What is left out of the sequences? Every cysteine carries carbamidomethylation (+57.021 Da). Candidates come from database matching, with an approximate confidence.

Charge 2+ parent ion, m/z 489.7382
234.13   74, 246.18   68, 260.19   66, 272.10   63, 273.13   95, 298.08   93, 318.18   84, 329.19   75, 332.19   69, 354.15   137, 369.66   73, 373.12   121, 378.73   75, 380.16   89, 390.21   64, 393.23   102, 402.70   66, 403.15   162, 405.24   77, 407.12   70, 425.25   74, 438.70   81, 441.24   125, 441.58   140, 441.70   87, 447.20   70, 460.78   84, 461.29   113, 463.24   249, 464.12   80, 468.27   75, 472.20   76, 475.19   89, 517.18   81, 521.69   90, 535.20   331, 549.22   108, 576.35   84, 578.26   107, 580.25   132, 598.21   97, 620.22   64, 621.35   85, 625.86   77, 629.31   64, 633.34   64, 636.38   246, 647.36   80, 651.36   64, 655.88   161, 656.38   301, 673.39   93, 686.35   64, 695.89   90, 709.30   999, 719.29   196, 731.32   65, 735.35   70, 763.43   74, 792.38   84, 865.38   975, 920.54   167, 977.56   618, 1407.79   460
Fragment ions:
246.18 y2 +VK
463.24 y4 +CG
578.26 y5 +D
709.30 y6 +M
865.38 y8 +GV
Interpretation: IGVMDCGVK (confident)
Modifications: only the fixed ones; Monoisotopic mass: 977.4674 Da; Mass error: -5.7 ppm; Intensity explained: 26%; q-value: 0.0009; From protein: Zona pellucida sperm-binding protein 4-like (LOC116065541, A0A8D0A457); Precursor neutral mass: 977.462 Da

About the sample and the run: Proteins were cut into peptides with trypsin. The instrument was timsTOF Pro.